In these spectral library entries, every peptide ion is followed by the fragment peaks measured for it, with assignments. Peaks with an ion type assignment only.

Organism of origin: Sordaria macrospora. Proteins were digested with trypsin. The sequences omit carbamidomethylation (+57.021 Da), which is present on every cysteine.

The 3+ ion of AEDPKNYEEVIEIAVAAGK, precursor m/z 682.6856
(147.112, 15.7)[y_1] (173.092, 19.6)[a_2] (201.087, 21.5)[b_2] (204.134, 18.3)[y_2]
(275.170, 27.7)[y_3] (316.113, 12.8)[b_3] (346.208, 37.9)[y_4] (445.275, 26.2)[y_5]
(516.313, 49.4)[y_6] (629.395, 57.2)[y_7] (758.439, 90.1)[y_8] (761.348, 34.8)[int(PKNYEE)]
(871.520, 48.8)[y_9] (947.409, 16.3)[b_8] (1076.445, 100.0)[b_9] (1175.523, 34.3)[b_10]
(1176.536, 38.0)[b_10 iso1]
Confidence: 0.99